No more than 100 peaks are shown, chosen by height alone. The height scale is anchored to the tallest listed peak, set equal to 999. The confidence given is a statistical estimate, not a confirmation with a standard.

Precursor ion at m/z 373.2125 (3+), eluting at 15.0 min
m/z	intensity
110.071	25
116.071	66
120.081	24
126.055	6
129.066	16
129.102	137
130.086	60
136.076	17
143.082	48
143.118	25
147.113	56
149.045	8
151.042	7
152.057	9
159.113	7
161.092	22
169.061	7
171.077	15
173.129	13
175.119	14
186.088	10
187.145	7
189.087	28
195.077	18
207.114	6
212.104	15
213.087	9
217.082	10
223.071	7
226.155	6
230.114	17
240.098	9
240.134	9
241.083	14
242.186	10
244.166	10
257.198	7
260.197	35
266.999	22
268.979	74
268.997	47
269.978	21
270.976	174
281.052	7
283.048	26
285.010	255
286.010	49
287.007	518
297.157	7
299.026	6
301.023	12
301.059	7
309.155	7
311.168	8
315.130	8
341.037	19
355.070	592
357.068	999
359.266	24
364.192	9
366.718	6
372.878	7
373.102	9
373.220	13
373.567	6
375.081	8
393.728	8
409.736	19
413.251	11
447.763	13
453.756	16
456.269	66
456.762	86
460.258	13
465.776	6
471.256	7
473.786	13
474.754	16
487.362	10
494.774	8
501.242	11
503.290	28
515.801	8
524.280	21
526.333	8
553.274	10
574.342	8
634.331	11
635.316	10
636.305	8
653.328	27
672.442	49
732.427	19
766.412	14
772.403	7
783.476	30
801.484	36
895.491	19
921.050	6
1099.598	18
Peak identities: y1-H2O (129.10), y8-NH3++ (456.76), y8-H2O++ (456.27), y1-NH3 (130.09), y1 (147.11), y6 (672.44), y7 (801.48), y2 (260.20), y7-H2O (783.48), b2 (189.09), y3 (359.27), a2 (161.09), b2-H2O (171.08), y4 (487.36), y2-H2O (242.19), y9++ (515.80)
Potential peptides:
1. STQEGQKVLK (90%)
Elemental formula: C47H84N14O17
Monoisotopic mass: 1116.6139 Da
Mass error: +1.6 ppm
Bond coverage: 8 of 9
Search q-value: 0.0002
Protein match: Hyccin 2 (HYCC2, Q8IXS8)
Residues: 293-302
Species: Homo sapiens
Precursor neutral mass: 1116.616 Da
Residues the ladder does not order: G5-Q6

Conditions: Sample: Homo sapiens. Sample details: material: primary tumor tissue (colon); clinical group: colorectal adenocarcinoma; extract: HLA class I peptides (W6/32 immunoprecipitation). Take into account that no protease digestion was applied to these peptides. Instrument used: Orbitrap Ascend.